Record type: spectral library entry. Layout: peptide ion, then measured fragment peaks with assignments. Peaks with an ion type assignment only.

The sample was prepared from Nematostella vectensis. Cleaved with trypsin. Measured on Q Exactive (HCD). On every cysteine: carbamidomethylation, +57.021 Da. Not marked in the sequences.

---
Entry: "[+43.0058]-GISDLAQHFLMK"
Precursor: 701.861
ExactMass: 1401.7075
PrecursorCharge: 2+
productMz: [101.07,104.05,110.07,120.08,129.10,130.09,147.11,186.12,201.12,214.12,229.12,260.14,273.16,278.15,283.14,285.13,301.15,316.15,391.24,398.17,398.22,416.18,484.23,494.28,529.26,538.31,551.79,595.30,600.31,651.85,675.37,692.86,693.35,728.36,786.40,803.42,865.41,874.46,987.55,1012.48,1102.57,1125.57,1189.60]
ab: [0.04,0.06,0.19,0.33,0.43,0.33,0.58,0.31,0.21,1.00,0.22,0.06,0.05,0.48,0.06,0.05,0.12,0.15,0.22,0.33,0.05,0.41,0.11,0.18,0.23,0.34,0.05,0.56,0.10,0.15,0.41,0.06,0.33,0.05,0.13,0.30,0.11,0.68,0.24,0.16,0.28,0.17,0.55]
annotation: ["imm Q","imm M","imm H","imm F","y1-18","y1-17","y1","a2","int IS","b2","int DL","y2-18","a3","y2","b3-18","int HF","b3","int ISD","y3","b4-18","int HFL","b4","int AQHF","y8(2+)","b5","y4","y9(2+)","y10(2+)","b6","y11(2+)","y5","precursor-18(2+)","precursor-17(2+)","b7","y6-17","y6","b8","y7","y8","b9","y9","b10","y10"]
Match probability: 0.90